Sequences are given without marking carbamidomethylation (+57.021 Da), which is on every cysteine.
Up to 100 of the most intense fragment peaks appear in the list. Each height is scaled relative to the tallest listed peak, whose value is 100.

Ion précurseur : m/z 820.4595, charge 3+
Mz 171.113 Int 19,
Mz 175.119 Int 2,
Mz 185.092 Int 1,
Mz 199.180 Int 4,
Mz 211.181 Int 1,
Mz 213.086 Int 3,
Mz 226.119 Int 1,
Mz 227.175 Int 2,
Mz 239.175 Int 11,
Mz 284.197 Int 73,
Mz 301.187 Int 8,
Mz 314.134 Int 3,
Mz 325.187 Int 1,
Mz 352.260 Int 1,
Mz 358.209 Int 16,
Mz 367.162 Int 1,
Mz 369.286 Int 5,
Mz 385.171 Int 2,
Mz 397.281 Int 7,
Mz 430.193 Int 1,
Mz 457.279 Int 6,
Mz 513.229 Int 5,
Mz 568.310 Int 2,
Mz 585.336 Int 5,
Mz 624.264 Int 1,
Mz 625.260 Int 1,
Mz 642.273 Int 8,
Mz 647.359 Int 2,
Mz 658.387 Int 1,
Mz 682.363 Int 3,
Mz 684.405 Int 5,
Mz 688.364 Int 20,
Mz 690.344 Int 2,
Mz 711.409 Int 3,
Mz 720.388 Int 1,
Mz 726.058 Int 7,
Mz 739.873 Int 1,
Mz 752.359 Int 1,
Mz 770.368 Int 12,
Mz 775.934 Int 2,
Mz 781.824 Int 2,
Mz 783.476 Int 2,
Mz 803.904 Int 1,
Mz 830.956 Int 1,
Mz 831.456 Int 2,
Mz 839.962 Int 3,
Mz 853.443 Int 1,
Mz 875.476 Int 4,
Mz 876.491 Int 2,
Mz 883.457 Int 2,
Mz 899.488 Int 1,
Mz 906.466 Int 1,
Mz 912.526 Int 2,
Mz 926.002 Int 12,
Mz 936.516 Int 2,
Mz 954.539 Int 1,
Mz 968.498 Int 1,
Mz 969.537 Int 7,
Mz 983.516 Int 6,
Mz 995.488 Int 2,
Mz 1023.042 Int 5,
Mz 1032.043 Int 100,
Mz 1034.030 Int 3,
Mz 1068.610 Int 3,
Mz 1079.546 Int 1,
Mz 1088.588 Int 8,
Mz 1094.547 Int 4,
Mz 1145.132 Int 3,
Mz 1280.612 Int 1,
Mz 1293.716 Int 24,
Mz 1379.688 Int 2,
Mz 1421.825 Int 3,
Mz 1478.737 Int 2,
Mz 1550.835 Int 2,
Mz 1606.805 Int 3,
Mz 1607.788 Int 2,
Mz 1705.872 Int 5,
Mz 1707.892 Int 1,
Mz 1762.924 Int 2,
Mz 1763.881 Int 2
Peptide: GILLPDTAKEKPQVGEVVQVGPGK
Posterior probability: 90%
Not ruled out: none
Molecular formula: C110H187N29O34
Precursor error: -9.3 ppm
Matched intensity: 73%
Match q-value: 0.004
Specificity: one end was not made by the enzyme
Stretches of unproven order: G1-I2, T7-A8, P12-Q13, P22-K24
Fragment ions:
mz,ion
301.187,y3
358.209,y4
457.279,y5
585.336,y6
684.405,y7
783.476,y8
912.526,y9
969.537,y10
1068.610,y11
1293.716,y13
647.359,y13^2
1421.825,y14
711.409,y14^2
1550.835,y15
775.934,y15^2
839.962,y16^2
926.002,y18^2
983.516,y19^2
1032.043,y20^2
1088.588,y21^2
1145.132,y22^2
171.113,b2
284.197,b3
397.281,b4
568.310,y6-NH3
831.456,y16-NH3^2
1023.042,y20-H2O^2
369.286,a4
185.092,internal PD-CO
199.180,internal IL-CO
213.086,internal PD
226.119,internal PQ
227.175,internal IL
314.134,internal PDT
325.187,internal PQV
385.171,internal PDTA

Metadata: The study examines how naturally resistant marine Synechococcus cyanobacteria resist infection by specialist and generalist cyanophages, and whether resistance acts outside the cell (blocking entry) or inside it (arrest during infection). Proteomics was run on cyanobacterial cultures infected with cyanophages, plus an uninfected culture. Protease used: trypsin. Note that the data were acquired on Q Exactive with HCD fragmentation.